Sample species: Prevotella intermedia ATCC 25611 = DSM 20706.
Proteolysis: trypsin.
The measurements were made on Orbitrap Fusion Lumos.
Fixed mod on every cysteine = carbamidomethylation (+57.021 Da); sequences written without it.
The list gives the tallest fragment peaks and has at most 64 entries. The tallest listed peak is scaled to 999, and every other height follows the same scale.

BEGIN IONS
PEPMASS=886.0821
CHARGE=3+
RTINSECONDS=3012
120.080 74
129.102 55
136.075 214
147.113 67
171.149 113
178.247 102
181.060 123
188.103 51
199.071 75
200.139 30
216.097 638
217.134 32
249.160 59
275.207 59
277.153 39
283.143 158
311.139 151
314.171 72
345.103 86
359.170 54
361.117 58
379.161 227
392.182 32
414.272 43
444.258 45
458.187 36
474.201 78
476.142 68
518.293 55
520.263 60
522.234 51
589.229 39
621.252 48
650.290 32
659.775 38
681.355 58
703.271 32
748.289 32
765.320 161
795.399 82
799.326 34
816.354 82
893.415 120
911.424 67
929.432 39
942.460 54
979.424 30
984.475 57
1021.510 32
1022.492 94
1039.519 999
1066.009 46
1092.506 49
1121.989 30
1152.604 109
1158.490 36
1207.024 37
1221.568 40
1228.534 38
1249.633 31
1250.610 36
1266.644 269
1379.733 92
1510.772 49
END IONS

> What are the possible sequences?
SQYFYIDNDMINIPFNYQDKK
Confidence in the match: very strong

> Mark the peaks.
120.080: immonium F, 129.102: y1-H2O, 136.075: immonium Y, 147.113: y1, 188.103: a2, 199.071: b2-NH3, 216.097: b2, 249.160: internal-YI-CO, 275.207: y2, 277.153: internal-YI, 283.143: internal-YF-CO, 311.139: internal-YF, 345.103: internal-DND, 359.170: internal-PFN, 361.117: internal-NDM, 379.161: b3, 392.182: internal-YID, 458.187: internal-IDND, 474.201: internal-YFY, 476.142: internal-DNDM, 518.293: y4, 520.263: y8++, 522.234: internal-PFNY, 650.290: internal-PFNYQ, 681.355: y5, 765.320: internal-PFNYQD, 795.399: y6, 942.460: y7, 984.475: y16++, 1021.510: y8-H2O, 1022.492: y8-NH3, 1039.519: y8, 1066.009: y17++, 1152.604: y9, 1266.644: y10, 1379.733: y11, 1510.772: y12

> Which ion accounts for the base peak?
The ion observed at m/z 1039.519 is y8. It represents the last 8 residues (PFNYQDKK), charge 1+.

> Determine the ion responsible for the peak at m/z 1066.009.
m/z 1066.009 is y17++: the last 17 residues (YIDNDMINIPFNYQDKK), charge 2+.

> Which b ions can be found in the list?
b2 and b3.